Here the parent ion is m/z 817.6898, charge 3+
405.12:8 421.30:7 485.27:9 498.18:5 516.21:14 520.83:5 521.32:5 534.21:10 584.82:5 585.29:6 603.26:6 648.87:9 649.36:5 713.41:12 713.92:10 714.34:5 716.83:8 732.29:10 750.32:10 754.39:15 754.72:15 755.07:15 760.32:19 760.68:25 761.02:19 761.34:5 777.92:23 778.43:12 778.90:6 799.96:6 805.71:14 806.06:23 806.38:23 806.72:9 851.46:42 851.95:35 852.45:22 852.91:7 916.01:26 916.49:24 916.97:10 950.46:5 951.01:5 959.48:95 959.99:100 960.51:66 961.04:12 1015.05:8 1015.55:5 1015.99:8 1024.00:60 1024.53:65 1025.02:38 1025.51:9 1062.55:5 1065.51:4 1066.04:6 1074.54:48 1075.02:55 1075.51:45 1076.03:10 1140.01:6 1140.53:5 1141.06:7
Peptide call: GDMTESEFEEQQAQQNNRPGR
Confidence: near certain, 99%
Calculated mass: 2450.0517 Da
Mass error: -1.7 ppm
Share of listed intensity explained: 38%
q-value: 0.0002
Source protein: Small ribosomal subunit protein uS3 (rpsC, B7GND4)
Position in protein: 209-229
Taxon: Bifidobacterium longum
Measured neutral mass: 2450.048 Da
What each peak is: 405.12 -> b4; 421.30 -> y7 2+; 485.27 -> y4; 516.21 -> b5-H2O; 520.83 -> y9 2+; 534.21 -> b5; 584.82 -> y10 2+; 603.26 -> b6-H2O; 648.87 -> y11 2+; 713.41 -> y6 or y12 2+; 716.83 -> y18 3+; 732.29 -> b7-H2O; 750.32 -> b7; 760.68 -> y19 3+; 777.92 -> y13 2+; 806.06 -> b14 2+; 851.46 -> y14 2+; 916.01 -> y15 2+; 959.48 -> y16 2+; 1024.00 -> y17 2+; 1074.54 -> y18 2+; 1140.01 -> y19 2+

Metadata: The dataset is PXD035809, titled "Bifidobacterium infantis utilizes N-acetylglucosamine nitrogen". Organisms in this study: Bifidobacterium longum subsp. infantis and Bifidobacterium longum subsp. infantis ATCC 15697 = JCM 1222 = DSM 20088. Protease used: trypsin. Which instrument? Orbitrap Fusion. Fragment m/z values are accurate only to about 0.5.